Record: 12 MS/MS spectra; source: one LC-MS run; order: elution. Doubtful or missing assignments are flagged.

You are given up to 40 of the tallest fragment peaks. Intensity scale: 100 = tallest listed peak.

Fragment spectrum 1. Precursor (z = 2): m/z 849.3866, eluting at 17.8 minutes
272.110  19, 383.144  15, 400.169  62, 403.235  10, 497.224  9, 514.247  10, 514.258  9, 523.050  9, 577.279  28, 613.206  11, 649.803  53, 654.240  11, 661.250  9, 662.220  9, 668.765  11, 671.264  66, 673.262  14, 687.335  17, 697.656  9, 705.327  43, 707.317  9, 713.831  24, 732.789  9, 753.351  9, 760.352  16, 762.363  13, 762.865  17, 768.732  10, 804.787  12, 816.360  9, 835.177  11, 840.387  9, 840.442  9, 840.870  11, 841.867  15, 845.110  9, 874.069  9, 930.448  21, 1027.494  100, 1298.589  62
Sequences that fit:
1) C[+71.0371]PQPC[+71.0371]PPQQC[+71.0371]QQK | high, 99%
Mods: propionamide on C1, propionamide on C5 and propionamide on C10 | Chemical formula: C69H112N22O22S3 | Intensity explained: 73% | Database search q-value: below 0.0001 | Neutral mass: 1696.759 Da
Assigned peaks:
272.110: b2
383.144: b3-NH3
400.169: b3
403.235: y3
497.224: b4
514.258: y8++
577.279: y4
649.803: y10++
654.240: b5-NH3
671.264: b5
705.327: y5
713.831: y11++
762.363: y12++
762.865: y12++ iso1
816.360: y6-NH3
840.387: precursor-H2O++
840.870: precursor-NH3++
930.448: y7
1027.494: y8
1298.589: y10

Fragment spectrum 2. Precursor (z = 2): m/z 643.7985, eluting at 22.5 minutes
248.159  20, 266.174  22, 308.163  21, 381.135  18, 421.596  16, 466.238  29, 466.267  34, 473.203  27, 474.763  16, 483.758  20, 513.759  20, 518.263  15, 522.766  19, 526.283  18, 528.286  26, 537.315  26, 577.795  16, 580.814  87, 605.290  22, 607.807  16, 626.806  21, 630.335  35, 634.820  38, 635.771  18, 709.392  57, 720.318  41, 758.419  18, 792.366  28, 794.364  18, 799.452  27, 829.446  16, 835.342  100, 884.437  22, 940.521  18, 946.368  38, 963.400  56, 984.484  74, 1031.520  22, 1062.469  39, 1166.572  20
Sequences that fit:
1) C[+71.0371]QTC[+71.0371]TAAFATK | fairly high, 90%
Mods: propionamide on C1 and propionamide on C4 | Chemical formula: C53H87N15O18S2 | Intensity explained: 15% | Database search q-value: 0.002 | Neutral mass: 1285.582 Da
Assigned peaks:
248.159: y2
466.267: y4
709.392: y7
984.484: y9

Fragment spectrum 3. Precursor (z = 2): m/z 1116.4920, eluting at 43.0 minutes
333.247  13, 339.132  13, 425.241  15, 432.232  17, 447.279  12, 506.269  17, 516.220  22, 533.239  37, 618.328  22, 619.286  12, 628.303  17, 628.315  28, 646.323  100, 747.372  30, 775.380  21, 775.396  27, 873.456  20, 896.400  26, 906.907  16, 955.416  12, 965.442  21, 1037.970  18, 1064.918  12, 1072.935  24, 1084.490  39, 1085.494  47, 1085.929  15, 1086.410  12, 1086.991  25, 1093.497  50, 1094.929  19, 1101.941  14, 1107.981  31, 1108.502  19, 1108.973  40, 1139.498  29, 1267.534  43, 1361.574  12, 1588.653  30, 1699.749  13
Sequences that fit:
1) GM[+15.9949]SQLITM[+15.9949]AC[+71.0371]GSC[+71.0371]SNENALK | fairly high, 90%
Mods: oxidation on M2, oxidation on M8, propionamide on C10 and propionamide on C13 | Chemical formula: C87H150N26O34S4 | Intensity explained: 48% | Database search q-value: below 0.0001 | Neutral mass: 2230.969 Da
Assigned peaks:
533.239: b5
618.328: a6
628.315: b6-H2O
646.323: b6
747.372: b7
775.396: y7
965.442: b9
1084.490: precursor-CH4SO++
1093.497: y10
1107.981: precursor-NH3++
1139.498: b10
1267.534: y11
1699.749: y15

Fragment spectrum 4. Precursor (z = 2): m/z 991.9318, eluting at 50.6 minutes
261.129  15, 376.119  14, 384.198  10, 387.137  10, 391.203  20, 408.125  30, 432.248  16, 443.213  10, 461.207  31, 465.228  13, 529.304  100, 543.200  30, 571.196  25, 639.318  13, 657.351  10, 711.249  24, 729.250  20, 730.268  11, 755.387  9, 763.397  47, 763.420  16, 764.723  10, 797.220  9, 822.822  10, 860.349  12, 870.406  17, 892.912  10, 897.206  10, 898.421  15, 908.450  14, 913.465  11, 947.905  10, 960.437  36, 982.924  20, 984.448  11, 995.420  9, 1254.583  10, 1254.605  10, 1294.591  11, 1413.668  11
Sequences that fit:
1) M[+15.9949]MEYGTTM[+15.9949]VSYQPLGDK | low, 55%
2) MM[+15.9949]EYGTTM[+15.9949]VSYQPLGDK | very low, 35%
Positional isomers that this scan does not fully resolve.
Neutral mass: 1981.849 Da
Assigned peaks, taking the likeliest candidate:
408.125: b3
432.248: y4
529.304: y5
571.196: b4
657.351: y6
711.249: b6-H2O
729.250: b6
982.924: precursor-H2O++
1254.605: y11

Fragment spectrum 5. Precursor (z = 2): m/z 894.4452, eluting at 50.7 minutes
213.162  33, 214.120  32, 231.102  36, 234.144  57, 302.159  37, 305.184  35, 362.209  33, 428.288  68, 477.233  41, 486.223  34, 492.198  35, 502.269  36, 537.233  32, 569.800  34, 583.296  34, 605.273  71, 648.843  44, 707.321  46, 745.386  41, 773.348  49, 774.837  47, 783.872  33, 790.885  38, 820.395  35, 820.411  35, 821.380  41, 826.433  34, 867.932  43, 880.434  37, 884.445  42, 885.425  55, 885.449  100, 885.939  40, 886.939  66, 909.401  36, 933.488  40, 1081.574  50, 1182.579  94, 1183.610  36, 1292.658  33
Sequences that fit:
1) HSLEC[+71.0371]TLILTEGDSAK | fairly high, 90%
Mods: propionamide on C5 | Chemical formula: C75H126N20O28S | Intensity explained: 26% | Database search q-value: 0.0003 | Neutral mass: 1786.876 Da
Assigned peaks:
305.184: y3
477.233: y5
502.269: int C[+71.0371]TLI
707.321: y7
820.411: y8
821.380: b15++
885.449: precursor-H2O++
885.939: precursor-NH3++
933.488: y9
1081.574: b9

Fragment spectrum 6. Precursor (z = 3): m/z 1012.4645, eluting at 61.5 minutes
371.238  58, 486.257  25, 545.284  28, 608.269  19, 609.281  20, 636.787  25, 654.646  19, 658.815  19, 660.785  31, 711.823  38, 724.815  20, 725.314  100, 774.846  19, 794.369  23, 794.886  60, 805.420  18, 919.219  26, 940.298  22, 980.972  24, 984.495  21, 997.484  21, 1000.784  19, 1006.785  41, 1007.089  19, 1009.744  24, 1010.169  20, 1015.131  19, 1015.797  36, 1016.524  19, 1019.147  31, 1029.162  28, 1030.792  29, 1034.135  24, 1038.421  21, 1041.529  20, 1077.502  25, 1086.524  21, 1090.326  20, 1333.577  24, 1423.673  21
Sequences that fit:
1) C[+71.0371]PPGAHAC[+71.0371]GPC[+71.0371]LQPFQEDQQGLC[+71.0371]VPR | low, 60%
Neutral mass: 3034.372 Da
Assigned peaks:
371.238: y3
486.257: y8++
545.284: y4
660.785: b12++
724.815: b13++
794.369: y13++
1006.785: precursor-NH3+++
1086.524: y9

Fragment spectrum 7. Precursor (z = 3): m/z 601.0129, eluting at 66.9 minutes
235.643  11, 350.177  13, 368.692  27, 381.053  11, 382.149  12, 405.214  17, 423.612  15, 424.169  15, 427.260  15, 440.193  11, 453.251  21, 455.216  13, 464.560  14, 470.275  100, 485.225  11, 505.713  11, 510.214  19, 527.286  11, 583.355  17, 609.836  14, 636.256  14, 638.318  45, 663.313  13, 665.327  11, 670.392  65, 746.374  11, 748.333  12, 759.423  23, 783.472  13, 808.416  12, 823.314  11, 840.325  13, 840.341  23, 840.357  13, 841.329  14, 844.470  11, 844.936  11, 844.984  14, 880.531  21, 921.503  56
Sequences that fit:
1) LGLPKPEGEPLSLPTPR | fairly high, 90%
Mods: none | Chemical formula: C82H137N21O24 | Intensity explained: 50% | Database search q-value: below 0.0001 | Neutral mass: 1800.017 Da
Assigned peaks:
235.643: y4++
453.251: y4-NH3
470.275: y4
583.355: y5
609.836: b12++
638.318: int PKPEGE
670.392: y6
759.423: y14++
783.472: y7
844.470: y16++
880.531: y8
921.503: b9

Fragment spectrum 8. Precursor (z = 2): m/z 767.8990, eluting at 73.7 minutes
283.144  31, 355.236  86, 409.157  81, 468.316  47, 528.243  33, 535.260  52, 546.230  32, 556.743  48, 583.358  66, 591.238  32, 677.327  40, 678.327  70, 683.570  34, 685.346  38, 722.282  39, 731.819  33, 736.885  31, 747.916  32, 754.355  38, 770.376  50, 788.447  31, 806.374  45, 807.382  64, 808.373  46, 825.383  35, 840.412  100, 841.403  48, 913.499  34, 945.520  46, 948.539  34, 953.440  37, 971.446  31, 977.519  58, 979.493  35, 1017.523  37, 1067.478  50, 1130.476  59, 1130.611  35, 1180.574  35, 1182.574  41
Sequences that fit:
1) ILQLNFEAAMQEK | high, 99%
Mods: none | Chemical formula: C68H111N17O21S | Intensity explained: 22% | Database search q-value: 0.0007 | Neutral mass: 1533.783 Da
Assigned peaks:
355.236: b3
468.316: b4
535.260: y4
677.327: y6
806.374: y7
953.440: y8
1067.478: y9
1180.574: y10

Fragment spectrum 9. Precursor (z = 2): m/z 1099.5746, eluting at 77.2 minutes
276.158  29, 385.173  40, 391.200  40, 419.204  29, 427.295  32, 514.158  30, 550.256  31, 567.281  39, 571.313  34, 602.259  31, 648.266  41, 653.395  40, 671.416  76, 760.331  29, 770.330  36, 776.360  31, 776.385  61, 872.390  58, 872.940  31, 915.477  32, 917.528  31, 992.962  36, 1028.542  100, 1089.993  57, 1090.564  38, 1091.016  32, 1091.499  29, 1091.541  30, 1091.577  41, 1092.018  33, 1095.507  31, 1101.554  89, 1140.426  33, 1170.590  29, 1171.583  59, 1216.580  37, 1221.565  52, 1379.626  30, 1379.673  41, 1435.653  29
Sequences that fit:
1) VLMLTLQNDPPSLETGVQDK | low, 60%
Neutral mass: 2197.135 Da
Assigned peaks:
653.395: b6-H2O
671.416: b6
776.385: y7
1028.542: b9
1090.564: precursor-H2O++
1170.590: y11

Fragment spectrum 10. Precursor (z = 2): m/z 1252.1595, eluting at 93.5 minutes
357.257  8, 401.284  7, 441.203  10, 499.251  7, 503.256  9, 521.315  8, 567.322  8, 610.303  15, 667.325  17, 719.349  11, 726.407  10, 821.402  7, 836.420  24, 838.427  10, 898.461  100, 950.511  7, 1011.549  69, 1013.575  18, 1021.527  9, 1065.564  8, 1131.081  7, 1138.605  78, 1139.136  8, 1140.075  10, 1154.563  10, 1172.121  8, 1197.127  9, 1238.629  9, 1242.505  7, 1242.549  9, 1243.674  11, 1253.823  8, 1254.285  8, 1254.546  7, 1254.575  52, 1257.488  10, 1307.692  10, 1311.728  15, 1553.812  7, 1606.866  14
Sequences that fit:
1) LNPC[+71.0371]PAGIIDQLSVIPNSNEPLK | low, 60%
Neutral mass: 2502.304 Da
Assigned peaks:
610.303: int PC[+71.0371]PAGI
667.325: b6
898.461: y8
950.511: b9
1011.549: y9
1138.605: y21++
1553.812: y14

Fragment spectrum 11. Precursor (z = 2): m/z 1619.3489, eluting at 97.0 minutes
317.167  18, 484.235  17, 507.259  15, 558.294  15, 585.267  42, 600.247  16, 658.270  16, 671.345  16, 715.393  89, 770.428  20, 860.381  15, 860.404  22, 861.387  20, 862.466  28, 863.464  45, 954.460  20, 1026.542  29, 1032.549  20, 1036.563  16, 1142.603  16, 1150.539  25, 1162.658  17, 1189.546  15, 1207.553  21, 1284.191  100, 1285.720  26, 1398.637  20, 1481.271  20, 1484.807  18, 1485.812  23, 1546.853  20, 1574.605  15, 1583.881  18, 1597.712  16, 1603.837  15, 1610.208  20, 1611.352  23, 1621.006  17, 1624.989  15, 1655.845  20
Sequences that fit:
1) QDSNLIGPEGGVLSSTVVPQVQAVFPEGALTK | low, 60%
Neutral mass: 3236.683 Da
Assigned peaks:
671.345: b6
715.393: y7
862.466: y8
954.460: b9
1142.603: y11-H2O
1150.539: b12-NH3
1284.191: y26++
1484.807: y14
1485.812: y14 iso1
1583.881: y15

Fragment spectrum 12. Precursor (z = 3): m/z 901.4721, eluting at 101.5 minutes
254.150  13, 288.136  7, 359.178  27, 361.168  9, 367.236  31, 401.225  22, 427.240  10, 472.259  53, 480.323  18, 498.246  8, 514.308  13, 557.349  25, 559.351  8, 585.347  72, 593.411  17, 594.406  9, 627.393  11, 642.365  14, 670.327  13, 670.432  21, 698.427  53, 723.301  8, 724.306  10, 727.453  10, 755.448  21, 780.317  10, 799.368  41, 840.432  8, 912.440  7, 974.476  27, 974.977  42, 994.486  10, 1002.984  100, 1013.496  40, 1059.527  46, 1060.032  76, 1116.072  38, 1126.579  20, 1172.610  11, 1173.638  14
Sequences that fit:
1) ALC[+71.0371]LLLGPDFFTDVITIETADHAR | fairly high, 90%
Mods: propionamide on C3 | Chemical formula: C122H192N30O37S | Intensity explained: 78% | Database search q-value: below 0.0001 | Neutral mass: 2701.394 Da
Assigned peaks:
288.136: int LC[+71.0371]
359.178: b3
472.259: b4
498.246: y4
514.308: int LC[+71.0371]LL
557.349: a5
585.347: b5
670.327: y6
670.432: a6
698.427: b6
723.301: int PDFFTD
727.453: a7
755.448: b7
799.368: y7
974.476: y17++
974.977: y17++ iso1
1002.984: y18++
1013.496: y9
1059.527: y19++
1060.032: y19++ iso1
1116.072: y20++
1126.579: y10
1172.610: y21++

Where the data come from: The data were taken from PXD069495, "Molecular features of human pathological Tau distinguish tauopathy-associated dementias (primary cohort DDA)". The sample under study is from Homo sapiens. Sample conditions: material: cerebral cortex; clinical group: chronic traumatic encephalopathy; extract: sarkosyl-insoluble fraction. Cleaved with trypsin. Measurements were performed with timsTOF Pro as the instrument.